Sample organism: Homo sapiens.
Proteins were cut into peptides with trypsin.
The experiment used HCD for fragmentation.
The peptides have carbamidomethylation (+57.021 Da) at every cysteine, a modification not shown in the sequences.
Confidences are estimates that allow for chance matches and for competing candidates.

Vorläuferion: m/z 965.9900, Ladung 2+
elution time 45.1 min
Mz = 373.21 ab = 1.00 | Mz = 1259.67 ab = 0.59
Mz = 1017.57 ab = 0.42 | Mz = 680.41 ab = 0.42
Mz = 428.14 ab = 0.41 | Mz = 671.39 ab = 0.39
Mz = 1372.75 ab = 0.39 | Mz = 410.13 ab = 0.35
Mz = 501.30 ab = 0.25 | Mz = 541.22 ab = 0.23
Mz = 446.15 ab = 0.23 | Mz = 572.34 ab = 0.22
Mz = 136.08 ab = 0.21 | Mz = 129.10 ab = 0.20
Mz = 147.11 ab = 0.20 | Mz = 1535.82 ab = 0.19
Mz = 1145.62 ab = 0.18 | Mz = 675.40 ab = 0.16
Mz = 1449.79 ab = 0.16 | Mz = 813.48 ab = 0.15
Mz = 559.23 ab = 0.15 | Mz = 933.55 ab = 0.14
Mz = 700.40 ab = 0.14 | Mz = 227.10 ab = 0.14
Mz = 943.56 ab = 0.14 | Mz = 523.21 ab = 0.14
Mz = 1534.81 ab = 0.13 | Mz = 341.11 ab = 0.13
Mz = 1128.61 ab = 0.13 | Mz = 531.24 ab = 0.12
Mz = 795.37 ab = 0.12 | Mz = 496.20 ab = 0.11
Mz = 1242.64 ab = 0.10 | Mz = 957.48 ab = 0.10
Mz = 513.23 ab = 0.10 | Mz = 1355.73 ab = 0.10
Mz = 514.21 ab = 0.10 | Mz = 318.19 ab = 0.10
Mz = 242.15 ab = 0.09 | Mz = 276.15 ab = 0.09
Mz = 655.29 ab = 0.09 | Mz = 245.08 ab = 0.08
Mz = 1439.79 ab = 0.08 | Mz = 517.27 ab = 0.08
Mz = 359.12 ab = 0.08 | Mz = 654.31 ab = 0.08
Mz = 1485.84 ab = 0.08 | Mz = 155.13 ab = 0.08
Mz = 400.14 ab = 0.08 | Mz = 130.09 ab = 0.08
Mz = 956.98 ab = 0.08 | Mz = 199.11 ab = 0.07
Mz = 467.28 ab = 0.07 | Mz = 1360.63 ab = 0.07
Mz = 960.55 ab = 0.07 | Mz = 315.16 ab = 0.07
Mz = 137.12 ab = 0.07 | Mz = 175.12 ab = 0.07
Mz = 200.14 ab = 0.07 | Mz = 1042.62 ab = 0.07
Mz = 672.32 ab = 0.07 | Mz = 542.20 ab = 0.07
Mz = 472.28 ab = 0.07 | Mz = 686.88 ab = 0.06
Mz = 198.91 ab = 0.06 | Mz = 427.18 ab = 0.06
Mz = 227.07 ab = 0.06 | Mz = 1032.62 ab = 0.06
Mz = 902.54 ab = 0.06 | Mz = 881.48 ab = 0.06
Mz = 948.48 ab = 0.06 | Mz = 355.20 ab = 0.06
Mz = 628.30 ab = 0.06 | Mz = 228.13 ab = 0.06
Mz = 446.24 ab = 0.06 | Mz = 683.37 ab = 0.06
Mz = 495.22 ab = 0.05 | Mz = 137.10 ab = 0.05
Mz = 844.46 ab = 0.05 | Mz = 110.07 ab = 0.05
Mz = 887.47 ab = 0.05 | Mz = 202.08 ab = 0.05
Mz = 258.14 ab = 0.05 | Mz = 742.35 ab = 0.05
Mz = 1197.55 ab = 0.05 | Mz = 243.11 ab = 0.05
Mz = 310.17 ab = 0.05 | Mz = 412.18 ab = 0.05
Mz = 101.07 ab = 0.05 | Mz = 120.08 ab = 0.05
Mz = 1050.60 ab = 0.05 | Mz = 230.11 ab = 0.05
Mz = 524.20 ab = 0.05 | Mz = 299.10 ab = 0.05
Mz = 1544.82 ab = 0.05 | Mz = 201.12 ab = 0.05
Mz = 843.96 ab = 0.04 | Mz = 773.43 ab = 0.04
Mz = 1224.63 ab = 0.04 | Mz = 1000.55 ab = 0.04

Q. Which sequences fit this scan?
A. EDNSLLNQGFLQAKPEK
P(correct): 99%

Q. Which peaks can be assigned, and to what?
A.
* 101.07 = imm. Q
* 120.08 = imm. F
* 129.10 = y1-H2O
* 130.09 = y1-NH3
* 147.11 = y1
* 199.11 = int PE-CO
* 200.14 = int AK
* 201.12 = int SL
* 202.08 = int NS
* 227.07 = b2-H2O
* 227.10 = int PE
* 228.13 = int LN
* 242.15 = int LQ
* 243.11 = int NQ
* 245.08 = b2
* 258.14 = y2-H2O
* 276.15 = y2
* 315.16 = int NSL
* 341.11 = b3-H2O
* 355.20 = y3-H2O
* 359.12 = b3
* 373.21 = y3
* 428.14 = b4-H2O
* 446.15 = b4
* 446.24 = int QGFL
* 501.30 = y4
* 531.24 = a5
* 541.22 = b5-H2O
* 542.20 = b5-NH3
* 559.23 = b5
* 572.34 = y5
* 654.31 = b6-H2O
* 655.29 = b6-NH3
* 672.32 = b6
* 683.37 = y6-NH3
* 686.88 = y12++
* 700.40 = y6
* 813.48 = y7
* 843.96 = y15++
* 844.46 = y15++ iso1
* 956.98 = prec-H2O++
* 957.48 = prec-NH3++
* 960.55 = y8
* 1000.55 = y9-NH3
* 1017.57 = y9
* 1128.61 = y10-NH3
* 1145.62 = y10
* 1242.64 = y11-NH3
* 1259.67 = y11
* 1355.73 = y12-NH3
* 1372.75 = y12
* 1485.84 = y13

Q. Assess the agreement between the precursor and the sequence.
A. The calculated m/z comes out at 965.9971, for an error of -7.3 ppm.

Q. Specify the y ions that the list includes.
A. y1, y2, y3, y4, y5, y6, y7, y8, y9, y10, y11, y12, y13 and y15.

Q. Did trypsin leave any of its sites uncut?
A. No missed cleavages.